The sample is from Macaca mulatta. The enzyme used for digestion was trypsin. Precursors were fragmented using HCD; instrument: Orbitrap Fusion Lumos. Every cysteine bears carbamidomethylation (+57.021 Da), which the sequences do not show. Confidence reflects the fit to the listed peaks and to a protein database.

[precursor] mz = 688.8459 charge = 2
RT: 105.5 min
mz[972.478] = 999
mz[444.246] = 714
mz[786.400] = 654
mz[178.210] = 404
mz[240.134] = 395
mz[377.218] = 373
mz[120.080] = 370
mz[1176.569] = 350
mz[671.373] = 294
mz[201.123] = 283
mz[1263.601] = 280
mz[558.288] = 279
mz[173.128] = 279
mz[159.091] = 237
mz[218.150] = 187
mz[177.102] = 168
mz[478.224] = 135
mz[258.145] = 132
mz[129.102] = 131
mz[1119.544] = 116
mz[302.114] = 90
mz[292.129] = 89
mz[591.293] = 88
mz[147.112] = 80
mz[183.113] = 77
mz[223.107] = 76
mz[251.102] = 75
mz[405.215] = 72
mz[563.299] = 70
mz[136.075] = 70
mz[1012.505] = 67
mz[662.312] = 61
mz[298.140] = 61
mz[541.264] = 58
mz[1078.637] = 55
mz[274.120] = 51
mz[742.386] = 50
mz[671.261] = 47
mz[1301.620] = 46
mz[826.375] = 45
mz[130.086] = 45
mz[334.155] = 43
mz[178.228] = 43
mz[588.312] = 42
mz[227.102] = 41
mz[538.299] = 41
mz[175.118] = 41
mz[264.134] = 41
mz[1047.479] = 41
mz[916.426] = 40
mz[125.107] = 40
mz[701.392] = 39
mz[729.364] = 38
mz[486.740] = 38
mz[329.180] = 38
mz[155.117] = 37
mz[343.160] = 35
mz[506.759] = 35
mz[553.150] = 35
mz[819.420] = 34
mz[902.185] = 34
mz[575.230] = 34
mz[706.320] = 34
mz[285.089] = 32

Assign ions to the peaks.
972.478 -> y8, 444.246 -> y4, 786.400 -> y7, 240.134 -> b3-H2O, 377.218 -> a4, 120.080 -> immonium F, 1176.569 -> y10, 671.373 -> y6, 201.123 -> b2, 1263.601 -> y11, 558.288 -> y5, 173.128 -> a2, 159.091 -> immonium W, 218.150 -> y2, 478.224 -> y8-NH3^2, 258.145 -> b3, 129.102 -> y1-H2O, 1119.544 -> y9, 302.114 -> int WD, 292.129 -> int SGF, 591.293 -> b5, 147.112 -> y1, 183.113 -> b2-H2O, 405.215 -> b4, 563.299 -> a5, 298.140 -> int PEA, 541.264 -> y5-NH3, 274.120 -> int WD-CO, 130.086 -> y1-NH3, 334.155 -> int FW, 227.102 -> int PE, 916.426 -> b8-NH3, 486.740 -> y8^2, 329.180 -> y3-H2O, 343.160 -> int DLN, 706.320 -> b6

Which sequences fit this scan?
  LSGFWDLNPEAK (prob. 99%)

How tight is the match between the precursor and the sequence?
The m/z calculates to 688.8459, so the error is 0.0 ppm.